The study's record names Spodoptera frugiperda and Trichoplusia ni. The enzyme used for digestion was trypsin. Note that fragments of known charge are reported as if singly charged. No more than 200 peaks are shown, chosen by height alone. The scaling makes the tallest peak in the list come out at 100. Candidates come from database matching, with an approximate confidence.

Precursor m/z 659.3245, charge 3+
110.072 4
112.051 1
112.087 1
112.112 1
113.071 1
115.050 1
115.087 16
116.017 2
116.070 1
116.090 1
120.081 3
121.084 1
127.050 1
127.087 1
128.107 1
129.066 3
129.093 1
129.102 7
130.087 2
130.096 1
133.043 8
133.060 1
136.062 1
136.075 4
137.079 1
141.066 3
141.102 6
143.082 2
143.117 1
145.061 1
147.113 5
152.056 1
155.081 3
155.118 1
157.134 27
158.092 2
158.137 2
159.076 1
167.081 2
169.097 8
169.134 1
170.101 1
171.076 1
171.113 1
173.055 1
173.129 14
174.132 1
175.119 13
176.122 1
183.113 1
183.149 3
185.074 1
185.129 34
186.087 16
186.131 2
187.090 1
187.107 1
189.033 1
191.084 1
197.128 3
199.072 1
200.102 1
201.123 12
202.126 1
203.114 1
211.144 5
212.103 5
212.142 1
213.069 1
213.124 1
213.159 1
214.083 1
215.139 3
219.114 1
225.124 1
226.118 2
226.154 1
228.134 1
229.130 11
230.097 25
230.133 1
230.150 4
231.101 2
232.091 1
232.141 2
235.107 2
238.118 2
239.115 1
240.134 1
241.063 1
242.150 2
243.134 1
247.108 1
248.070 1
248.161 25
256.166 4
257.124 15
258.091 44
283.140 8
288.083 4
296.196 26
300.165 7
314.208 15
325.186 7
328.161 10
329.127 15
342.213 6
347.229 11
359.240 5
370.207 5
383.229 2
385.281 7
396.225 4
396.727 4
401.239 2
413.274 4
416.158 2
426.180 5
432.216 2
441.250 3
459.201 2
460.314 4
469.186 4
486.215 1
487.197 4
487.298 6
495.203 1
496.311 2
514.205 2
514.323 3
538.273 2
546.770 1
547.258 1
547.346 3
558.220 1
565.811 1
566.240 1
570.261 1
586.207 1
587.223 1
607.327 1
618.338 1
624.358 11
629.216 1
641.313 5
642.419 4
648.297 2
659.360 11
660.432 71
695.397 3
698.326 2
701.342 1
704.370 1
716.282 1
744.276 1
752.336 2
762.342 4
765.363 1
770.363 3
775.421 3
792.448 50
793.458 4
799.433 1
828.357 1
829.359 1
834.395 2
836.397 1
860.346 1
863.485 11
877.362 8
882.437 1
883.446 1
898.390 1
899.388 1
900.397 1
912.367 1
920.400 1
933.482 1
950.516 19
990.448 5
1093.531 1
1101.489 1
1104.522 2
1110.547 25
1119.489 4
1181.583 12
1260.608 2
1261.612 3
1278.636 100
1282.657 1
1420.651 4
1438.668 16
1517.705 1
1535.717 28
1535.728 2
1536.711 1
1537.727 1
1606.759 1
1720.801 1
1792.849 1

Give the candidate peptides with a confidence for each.
LAAGGAPC[+57.0215]PAC[+57.0215]SAPAHQAIR - confident, 99%

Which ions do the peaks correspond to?
110.072 H immonium; 112.087 R-17 immonium; 115.050 int GG; 115.087 int AA-28; 116.090 int AA-28 M+1; 129.066 int AG; 133.043 C(cam) immonium; 141.066 int SA-18; 141.102 int AP-28; 143.082 int AA; 157.134 a2; 158.092 y1-17; 158.137 a2 M+1; 159.076 int SA; 169.097 int AP; 170.101 int AP M+1; 175.119 y1; 176.122 y1 M+1; 185.129 b2; 186.087 int AGG; 186.131 b2 M+1; 187.090 int AGG M+1; 200.102 int QA; 226.118 int GAP; 230.097 int PC[+57.0215]-28; 231.101 int PC[+57.0215]-28 M+1; 240.134 int APA; 248.070 int C[+57.0215]S; 256.166 b3; 257.124 int AAGG; 258.091 int PC[+57.0215]; 283.140 int GGAP; 329.127 int APC[+57.0215]; 342.213 y3-17; 359.240 y3; 370.207 b5; 396.727 y7(2+); 416.158 int PAC[+57.0215]S; 426.180 int APC[+57.0215]P; 441.250 b6; 487.197 int PAC[+57.0215]SA; 487.298 y4; 546.770 y10-18(2+); 586.207 int PC[+57.0215]PAC[+57.0215]; 607.327 y5-17; 618.338 int PAHQAI; 624.358 y5; 695.397 y6; 698.326 b8; 775.421 y7-17; 792.448 y7; 793.458 y7 M+1; 863.485 y8; 933.482 y9-17; 950.516 y9; 1110.547 y10; 1181.583 y11; 1261.612 y12-17; 1278.636 y12; 1420.651 y13-18; 1438.668 y13; 1517.705 y14-18; 1535.717 y14; 1536.711 y14 M+1; 1537.727 y14 M+2; 1606.759 y15; 1720.801 y17